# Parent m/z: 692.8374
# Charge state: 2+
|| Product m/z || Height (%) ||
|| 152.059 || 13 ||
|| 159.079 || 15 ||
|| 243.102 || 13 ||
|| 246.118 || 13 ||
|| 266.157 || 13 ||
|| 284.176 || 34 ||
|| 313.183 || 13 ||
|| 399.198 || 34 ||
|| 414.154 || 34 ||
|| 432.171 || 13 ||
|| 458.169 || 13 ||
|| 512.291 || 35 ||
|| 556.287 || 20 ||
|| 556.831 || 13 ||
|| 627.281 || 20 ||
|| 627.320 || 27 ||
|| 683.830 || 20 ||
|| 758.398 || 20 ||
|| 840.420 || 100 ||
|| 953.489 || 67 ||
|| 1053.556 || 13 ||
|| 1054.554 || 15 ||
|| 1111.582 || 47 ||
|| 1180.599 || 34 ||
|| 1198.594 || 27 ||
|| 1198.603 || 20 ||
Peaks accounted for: 284.176 -> y2 | 399.198 -> y3 | 512.291 -> y4 | 627.320 -> y5 | 840.420 -> y7 | 953.489 -> y8 | 1054.554 -> y9 | 1111.582 -> y10 | 556.287 -> y10++ | 1198.603 -> y11 | 432.171 -> b5 | 1180.599 -> y11-H2O | 414.154 -> b5-H2O | 159.079 -> a2 | 683.830 -> precursor-H2O++
Top candidate: DASGTINVDIDHK (0.99)
Formula: C57H93N17O23
Bonds covered: 9 of 12
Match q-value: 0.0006
Source protein: Protein YgiW (ygiW, P0ADU6)
Location: 80-92
Measured neutral mass: 1383.660 Da

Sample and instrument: Origin (species): Escherichia coli. Conditions of this sample: extract: phosphopeptide enrichment. Peptides were generated by digestion with trypsin. The instrument used was TripleTOF 5600.